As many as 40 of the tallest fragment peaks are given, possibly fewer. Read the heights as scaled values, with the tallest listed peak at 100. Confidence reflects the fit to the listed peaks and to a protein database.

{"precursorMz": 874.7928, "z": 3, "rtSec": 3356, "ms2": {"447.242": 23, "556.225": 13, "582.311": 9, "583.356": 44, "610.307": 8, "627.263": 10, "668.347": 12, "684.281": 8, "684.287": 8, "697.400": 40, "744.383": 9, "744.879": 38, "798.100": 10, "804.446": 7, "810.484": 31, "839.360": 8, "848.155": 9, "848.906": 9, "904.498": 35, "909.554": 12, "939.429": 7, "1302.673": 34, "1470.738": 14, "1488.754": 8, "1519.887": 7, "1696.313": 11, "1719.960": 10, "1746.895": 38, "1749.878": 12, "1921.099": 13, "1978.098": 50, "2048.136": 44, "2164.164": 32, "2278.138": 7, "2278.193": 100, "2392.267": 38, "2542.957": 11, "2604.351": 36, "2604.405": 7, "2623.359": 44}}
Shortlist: {"ETIDDAGLSIEDIDKILIHQANAK": "high, 90%"}
Molecular formula: C113H188N30O41 | Mass error: +0.7 ppm | Explained intensity: 25% | Bond coverage: 6 of 23 | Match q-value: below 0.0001
What each peak is: y18 1978.098, y22 2392.267, y16^2 904.498, y20 2164.164, b5-18 556.225, y6 668.347, y22^3 798.100, b6-18 627.263, b7-18 684.281, y14^2 804.446

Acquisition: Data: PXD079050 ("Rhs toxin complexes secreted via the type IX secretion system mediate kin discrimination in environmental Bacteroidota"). organism=Chryseobacterium nematophagum. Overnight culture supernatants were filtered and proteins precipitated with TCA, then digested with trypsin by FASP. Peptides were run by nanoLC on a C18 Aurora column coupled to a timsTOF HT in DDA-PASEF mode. Sample details: material: culture supernatant (secreted proteins); time: overnight culture; extract: TCA precipitation. Digestion: trypsin. The mass spectrometer was timsTOF HT.